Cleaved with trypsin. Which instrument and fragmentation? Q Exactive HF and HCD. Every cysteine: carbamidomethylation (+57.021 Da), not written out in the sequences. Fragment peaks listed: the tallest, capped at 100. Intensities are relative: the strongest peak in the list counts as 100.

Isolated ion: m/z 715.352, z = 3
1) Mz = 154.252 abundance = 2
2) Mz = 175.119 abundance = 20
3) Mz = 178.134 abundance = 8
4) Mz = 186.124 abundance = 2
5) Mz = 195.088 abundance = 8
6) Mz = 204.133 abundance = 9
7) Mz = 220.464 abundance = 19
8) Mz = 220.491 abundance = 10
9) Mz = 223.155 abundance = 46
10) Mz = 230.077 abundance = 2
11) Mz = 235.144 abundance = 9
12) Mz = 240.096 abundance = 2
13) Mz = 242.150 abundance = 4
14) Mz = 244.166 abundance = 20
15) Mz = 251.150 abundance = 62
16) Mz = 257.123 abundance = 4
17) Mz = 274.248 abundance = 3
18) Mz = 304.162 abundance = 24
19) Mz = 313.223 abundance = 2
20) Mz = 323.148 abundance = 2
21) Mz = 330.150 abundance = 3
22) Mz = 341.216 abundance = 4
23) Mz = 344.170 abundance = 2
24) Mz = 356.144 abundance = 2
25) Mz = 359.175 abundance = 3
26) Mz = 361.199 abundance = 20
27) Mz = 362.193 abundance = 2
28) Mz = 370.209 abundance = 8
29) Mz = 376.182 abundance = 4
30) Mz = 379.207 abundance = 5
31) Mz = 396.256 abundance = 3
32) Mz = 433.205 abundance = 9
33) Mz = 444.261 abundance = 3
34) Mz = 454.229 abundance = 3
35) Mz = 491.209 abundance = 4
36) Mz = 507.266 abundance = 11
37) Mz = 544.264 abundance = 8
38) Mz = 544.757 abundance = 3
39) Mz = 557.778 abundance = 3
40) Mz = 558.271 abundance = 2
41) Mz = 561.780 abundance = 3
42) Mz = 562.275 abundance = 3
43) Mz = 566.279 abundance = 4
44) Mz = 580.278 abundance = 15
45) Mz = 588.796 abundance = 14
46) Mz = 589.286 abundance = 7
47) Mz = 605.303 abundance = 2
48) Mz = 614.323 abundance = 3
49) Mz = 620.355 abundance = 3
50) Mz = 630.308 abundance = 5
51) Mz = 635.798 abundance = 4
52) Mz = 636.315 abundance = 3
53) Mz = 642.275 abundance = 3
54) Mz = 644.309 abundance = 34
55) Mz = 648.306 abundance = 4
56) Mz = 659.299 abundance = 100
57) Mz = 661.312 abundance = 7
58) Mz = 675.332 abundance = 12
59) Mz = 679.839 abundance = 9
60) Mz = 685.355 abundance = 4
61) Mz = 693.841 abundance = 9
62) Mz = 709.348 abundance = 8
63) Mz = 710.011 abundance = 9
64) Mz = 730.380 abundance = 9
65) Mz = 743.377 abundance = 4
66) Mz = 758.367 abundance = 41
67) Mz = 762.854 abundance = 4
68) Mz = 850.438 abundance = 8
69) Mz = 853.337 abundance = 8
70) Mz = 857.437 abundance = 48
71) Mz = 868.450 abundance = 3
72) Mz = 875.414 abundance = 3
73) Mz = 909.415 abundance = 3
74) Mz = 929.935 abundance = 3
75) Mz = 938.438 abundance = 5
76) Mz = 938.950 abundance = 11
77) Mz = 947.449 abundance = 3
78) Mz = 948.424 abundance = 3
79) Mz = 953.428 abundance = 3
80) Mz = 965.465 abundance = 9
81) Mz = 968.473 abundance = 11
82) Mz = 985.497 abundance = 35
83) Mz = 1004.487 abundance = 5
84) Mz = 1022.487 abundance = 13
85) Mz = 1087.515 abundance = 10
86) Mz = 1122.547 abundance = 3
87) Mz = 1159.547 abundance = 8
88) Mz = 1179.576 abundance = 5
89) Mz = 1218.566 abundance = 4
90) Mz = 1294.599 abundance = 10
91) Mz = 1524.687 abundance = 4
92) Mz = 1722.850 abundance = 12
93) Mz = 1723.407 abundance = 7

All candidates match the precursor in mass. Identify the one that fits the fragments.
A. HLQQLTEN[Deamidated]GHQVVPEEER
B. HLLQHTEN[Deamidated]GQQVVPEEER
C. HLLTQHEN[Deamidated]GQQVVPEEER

A fits best. b and y ions matched in the spectrum: 28 for A, 15 for B and 15 for C.

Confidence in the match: 0.99
Peak identities:
ion	m/z
y1	175.12
internal GH	195.09
a2	223.16
internal LQ	242.15
b2	251.15
internal QQ	257.12
y2	304.16
internal GHQ	323.15
y5(2+)	330.15
internal PEE	356.14
b6(2+)	361.20
internal LQQ	370.21
b3	379.21
y3	433.21
b4	507.27
y9(2+)	561.78
b10(2+)	580.28
y15(3+)	589.29
b5	620.36
b11-NH3(2+)	635.80
y5-NH3	642.28
b11(2+)	644.31
y5	659.30
b12(2+)	693.84
precursor-H2O(3+)	709.35
b13(2+)	743.38
y6	758.37
y13(2+)	762.85
b7	850.44
y7	857.44
y16-H2O(2+)	938.44
y16-NH3(2+)	938.95
y16(2+)	947.45
b8	965.47
y8-NH3	968.47
y8	985.50
b9-H2O	1004.49
b9	1022.49
y9	1122.55
b10	1159.55
y10	1179.58
y11	1294.60
y13	1524.69